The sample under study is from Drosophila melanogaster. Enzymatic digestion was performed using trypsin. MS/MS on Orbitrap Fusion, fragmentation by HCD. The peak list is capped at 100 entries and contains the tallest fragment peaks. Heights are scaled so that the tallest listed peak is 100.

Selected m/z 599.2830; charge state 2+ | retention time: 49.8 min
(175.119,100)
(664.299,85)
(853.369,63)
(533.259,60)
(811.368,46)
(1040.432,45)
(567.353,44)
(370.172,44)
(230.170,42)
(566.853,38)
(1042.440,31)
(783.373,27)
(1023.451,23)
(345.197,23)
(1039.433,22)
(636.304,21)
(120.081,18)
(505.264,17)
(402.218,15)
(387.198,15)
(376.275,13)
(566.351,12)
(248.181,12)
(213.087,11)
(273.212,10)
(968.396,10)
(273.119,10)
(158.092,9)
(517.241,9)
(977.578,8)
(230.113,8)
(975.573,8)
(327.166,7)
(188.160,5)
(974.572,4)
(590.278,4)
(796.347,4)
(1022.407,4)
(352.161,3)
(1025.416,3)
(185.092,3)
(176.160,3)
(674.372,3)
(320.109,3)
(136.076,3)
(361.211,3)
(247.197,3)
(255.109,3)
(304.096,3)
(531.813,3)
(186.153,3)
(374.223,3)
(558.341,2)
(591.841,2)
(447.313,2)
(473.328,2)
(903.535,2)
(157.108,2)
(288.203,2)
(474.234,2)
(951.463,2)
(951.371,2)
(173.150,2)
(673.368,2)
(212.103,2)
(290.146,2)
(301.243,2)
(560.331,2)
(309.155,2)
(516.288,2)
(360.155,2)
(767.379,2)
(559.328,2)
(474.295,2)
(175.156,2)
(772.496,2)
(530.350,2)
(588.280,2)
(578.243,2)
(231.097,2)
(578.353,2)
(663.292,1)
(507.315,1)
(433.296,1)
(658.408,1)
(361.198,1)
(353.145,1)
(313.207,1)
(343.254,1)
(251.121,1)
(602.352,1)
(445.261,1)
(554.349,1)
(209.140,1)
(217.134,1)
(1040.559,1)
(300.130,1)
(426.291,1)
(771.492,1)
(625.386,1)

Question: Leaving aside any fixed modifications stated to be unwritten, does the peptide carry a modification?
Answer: Yes, specifically a TMT 6/10/11-plex tag on the N-terminus.

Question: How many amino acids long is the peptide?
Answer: 8 residues.

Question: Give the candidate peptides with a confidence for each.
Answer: (+229.16)-DGMMFPDR - 99%

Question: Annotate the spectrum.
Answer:
175.119	y1
290.146	y2
387.198	y3
796.347	y6
853.369	y7
345.197	b1
402.218	b2
533.259	b3
664.299	b4
811.368	b5
1023.451	b7
157.108	y1-H2O
158.092	y1-NH3
273.119	y2-NH3
370.172	y3-NH3
517.241	y4-NH3
374.223	a2
505.264	a3
636.304	a4
783.373	a5
590.278	p-H2O²⁺
185.092	PD-CO internal
213.087	PD internal
320.109	GMM internal
360.155	FPD internal
120.081	imm. F
230.170	whole tag

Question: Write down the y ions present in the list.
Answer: y1, y2, y3, y6 and y7.